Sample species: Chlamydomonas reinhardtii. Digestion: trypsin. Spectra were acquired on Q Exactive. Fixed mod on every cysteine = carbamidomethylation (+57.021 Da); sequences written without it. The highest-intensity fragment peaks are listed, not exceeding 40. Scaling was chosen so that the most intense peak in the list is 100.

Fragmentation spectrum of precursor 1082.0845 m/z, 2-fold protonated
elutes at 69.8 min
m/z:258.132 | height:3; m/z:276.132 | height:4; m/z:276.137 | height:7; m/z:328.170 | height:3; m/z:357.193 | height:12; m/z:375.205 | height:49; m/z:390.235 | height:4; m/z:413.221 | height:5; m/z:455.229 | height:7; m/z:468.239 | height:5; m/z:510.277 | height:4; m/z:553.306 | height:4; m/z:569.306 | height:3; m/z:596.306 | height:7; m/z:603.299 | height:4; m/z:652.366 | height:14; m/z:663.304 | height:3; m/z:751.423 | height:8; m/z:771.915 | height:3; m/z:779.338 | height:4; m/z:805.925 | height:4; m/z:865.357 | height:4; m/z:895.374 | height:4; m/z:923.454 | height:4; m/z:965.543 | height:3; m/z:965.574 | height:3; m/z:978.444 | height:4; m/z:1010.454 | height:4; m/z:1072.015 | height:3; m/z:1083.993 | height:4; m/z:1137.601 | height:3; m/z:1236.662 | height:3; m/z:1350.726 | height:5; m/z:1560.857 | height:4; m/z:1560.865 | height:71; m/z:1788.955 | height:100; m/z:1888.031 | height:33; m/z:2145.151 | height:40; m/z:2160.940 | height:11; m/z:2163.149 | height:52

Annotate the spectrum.
m/z 390.235: y4
m/z 553.306: y5
m/z 652.366: y6
m/z 751.423: y7
m/z 965.574: y9
m/z 1350.726: y12
m/z 1560.865: y14
m/z 1788.955: y16
m/z 1888.031: y17
m/z 276.132: b2
m/z 375.205: b3
m/z 603.299: b5
m/z 771.915: y14-18^2+
m/z 357.193: b3-18
m/z 455.229: b4-17
m/z 2163.149: precursor
m/z 328.170: int. VPM
m/z 596.306: int. PIEQQ

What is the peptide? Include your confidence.
QFVPMPIEQQTIVVYAATK, very high

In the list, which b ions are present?
b2, b3 and b5.

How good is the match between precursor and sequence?
The deviation from the calculated m/z of 1082.0796 is +4.6 ppm.

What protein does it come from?
ATP synthase subunit alpha (atpA, Q96550), residues 495 to 513.